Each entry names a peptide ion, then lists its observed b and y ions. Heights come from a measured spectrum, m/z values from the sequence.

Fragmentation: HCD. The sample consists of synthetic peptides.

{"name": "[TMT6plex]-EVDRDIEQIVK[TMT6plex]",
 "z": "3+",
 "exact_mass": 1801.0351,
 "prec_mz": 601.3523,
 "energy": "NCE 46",
 "peaks": [[359.2128, 52, "b1"], [365.2083, 10, "b4 2+"], [376.2757, 100, "y1"], [422.7217, 50, "b5 2+"], [458.2812, 30, "b2"], [475.3441, 81, "y2"], [479.2638, 5, "b6 2+"], [543.7851, 28, "b7 2+"], [573.3082, 64, "b3"], [588.4282, 28, "y3"], [607.8144, 35, "b8 2+"], [615.3744, 7, "y8 2+"], [664.3564, 8, "b9 2+"], [716.4868, 12, "y4"], [722.4221, 3, "y10 2+"], [729.4092, 6, "b4"], [844.4362, 10, "b5"], [845.5294, 6, "y5"], [958.6135, 4, "y6"], [1073.6404, 8, "y7"], [1086.5629, 15, "b7"], [1214.6215, 8, "b8"], [1327.7056, 2, "b9"]]}

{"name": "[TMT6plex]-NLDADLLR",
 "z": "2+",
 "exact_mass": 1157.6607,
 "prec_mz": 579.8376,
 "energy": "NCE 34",
 "peaks": [[175.1190, 66, "y1"], [288.2030, 5, "y2"], [344.2131, 19, "b1"], [401.2871, 100, "y3"], [457.2972, 9, "b2"], [516.3140, 5, "y4"], [572.3242, 73, "b3"], [587.3511, 58, "y5"], [643.3613, 7, "b4"], [702.3781, 7, "y6"], [758.3882, 93, "b5"], [815.4622, 7, "y7"], [871.4723, 29, "b6"], [984.5563, 11, "b7"]]}

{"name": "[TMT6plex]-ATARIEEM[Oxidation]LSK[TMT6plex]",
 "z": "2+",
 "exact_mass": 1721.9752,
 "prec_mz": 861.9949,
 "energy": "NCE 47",
 "peaks": [[301.2073, 100, "b1"], [376.2757, 87, "y1"], [402.2550, 94, "b2"], [463.3078, 54, "y2"], [473.2921, 49, "b3"], [576.3918, 30, "y3"], [629.3932, 55, "b4"], [871.5199, 37, "b6"], [1000.5625, 36, "b7"]]}

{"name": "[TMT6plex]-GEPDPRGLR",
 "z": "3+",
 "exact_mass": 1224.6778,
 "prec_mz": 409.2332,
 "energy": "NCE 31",
 "peaks": [[175.1190, 2, "y1"], [251.1664, 1, "y4 2+"], [287.1917, 1, "b1"], [299.6928, 100, "y5 2+"], [345.2245, 3, "y3"], [416.2343, 7, "b2"], [628.3140, 34, "b4"]]}

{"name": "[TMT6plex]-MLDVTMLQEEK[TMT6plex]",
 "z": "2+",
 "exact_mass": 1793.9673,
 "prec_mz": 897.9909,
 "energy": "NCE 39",
 "peaks": [[361.2107, 63, "b1"], [376.2757, 47, "y1"], [474.2948, 20, "b2"], [505.3183, 26, "y2"], [589.3217, 100, "b3"], [634.3609, 18, "y3"], [688.3901, 21, "b4"], [762.4195, 16, "y4"], [789.4378, 26, "b5"], [875.5035, 13, "y5"], [920.4783, 16, "b6"], [1006.5441, 9, "y6"], [1033.5624, 10, "b7"], [1107.5917, 10, "y7"], [1161.6210, 5, "b8"], [1206.6602, 9, "y8"], [1290.6635, 3, "b9"], [1321.6871, 4, "y9"], [1419.7061, 2, "b10"], [1434.7711, 3, "y10"]]}

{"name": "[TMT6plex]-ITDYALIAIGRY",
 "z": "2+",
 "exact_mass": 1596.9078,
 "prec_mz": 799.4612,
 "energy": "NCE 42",
 "peaks": [[182.0812, 3, "y1"], [338.1823, 5, "y2"], [343.2543, 36, "b1"], [395.2037, 12, "y3"], [444.3019, 12, "b2"], [508.2878, 8, "y4"], [559.3289, 83, "b3"], [579.3250, 15, "y5"], [692.4090, 9, "y6"], [708.9243, 3, "b11 2+"], [722.3922, 45, "b4"], [793.4293, 100, "b5"], [805.4930, 7, "y7"], [876.5302, 41, "y8"], [906.5134, 75, "b6"], [1019.5975, 15, "b7"], [1039.5935, 56, "y9"], [1090.6345, 11, "b8"], [1154.6205, 9, "y10"], [1255.6681, 21, "y11"]]}

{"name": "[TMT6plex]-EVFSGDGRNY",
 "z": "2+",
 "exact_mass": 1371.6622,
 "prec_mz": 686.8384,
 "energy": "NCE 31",
 "peaks": [[182.0812, 3, "y1"], [296.1241, 5, "y2"], [359.2128, 33, "b1"], [458.2812, 25, "b2"], [509.2467, 100, "y4"], [539.2800, 25, "b8 2+"], [596.3014, 10, "b9 2+"], [681.2951, 5, "y6"], [692.3817, 12, "b4"], [749.4031, 8, "b5"], [768.3271, 8, "y7"], [864.4301, 91, "b6"], [915.3955, 19, "y8"], [921.4515, 12, "b7"], [1014.4639, 23, "y9"]]}

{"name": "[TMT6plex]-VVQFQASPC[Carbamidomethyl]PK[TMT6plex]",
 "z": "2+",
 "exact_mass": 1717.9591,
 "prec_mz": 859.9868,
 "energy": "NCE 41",
 "peaks": [[329.2386, 82, "b1"], [376.2757, 17, "y1"], [428.3070, 48, "b2"], [473.3285, 100, "y2"], [556.3656, 54, "b3"], [633.3591, 11, "y3"], [703.4340, 20, "b4"], [730.4119, 35, "y4"], [817.4440, 11, "y5"], [831.4926, 23, "b5"], [888.4811, 5, "y6"], [902.5297, 10, "b6"], [989.5618, 6, "b7"], [1016.5396, 2, "y7"], [1163.6080, 2, "y8"]]}

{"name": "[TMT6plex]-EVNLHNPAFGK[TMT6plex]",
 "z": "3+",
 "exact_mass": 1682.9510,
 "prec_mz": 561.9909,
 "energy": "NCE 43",
 "peaks": [[359.2128, 21, "b1"], [374.7314, 1, "y5 2+"], [376.2757, 11, "y1"], [411.7372, 7, "b5 2+"], [433.2972, 33, "y2"], [458.2812, 22, "b2"], [468.7587, 10, "b6 2+"], [517.2850, 1, "b7 2+"], [572.3242, 100, "b3"], [580.3656, 34, "y3"], [651.4027, 15, "y4"], [685.4082, 52, "b4"], [748.4555, 23, "y5"], [822.4671, 3, "b5"], [862.4984, 2, "y6"]]}

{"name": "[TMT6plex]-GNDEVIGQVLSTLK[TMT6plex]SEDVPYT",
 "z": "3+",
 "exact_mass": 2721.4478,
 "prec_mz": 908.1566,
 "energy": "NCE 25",
 "peaks": [[283.1288, 4, "y2"], [380.1816, 54, "y3"], [479.2500, 3, "y4"], [516.2615, 1, "b3"], [744.3726, 5, "b5"], [857.4566, 4, "b6"], [957.0590, 14, "b14 2+"], [1000.5751, 4, "b15 2+"], [1042.5366, 3, "b8"], [1065.0963, 4, "b16 2+"], [1122.6099, 26, "b17 2+"], [1141.6051, 2, "b9"], [1167.6095, 3, "y8"], [1172.1440, 100, "b18 2+"], [1254.6891, 1, "b10"], [1468.7733, 1, "y11"]]}

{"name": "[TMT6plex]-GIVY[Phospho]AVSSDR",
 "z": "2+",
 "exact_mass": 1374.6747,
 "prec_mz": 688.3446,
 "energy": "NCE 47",
 "peaks": [[175.1190, 100, "y1"], [287.1917, 57, "b1"], [290.1459, 9, "y2"], [377.1779, 11, "y3"], [400.2757, 55, "b2"], [464.2100, 16, "y4"], [499.3441, 60, "b3"], [563.2784, 6, "y5"], [634.3155, 5, "y6"], [742.3738, 37, "b4"], [813.4109, 15, "b5"], [912.4793, 3, "b6"], [976.4136, 3, "y8"], [1201.5703, 2, "b9"]]}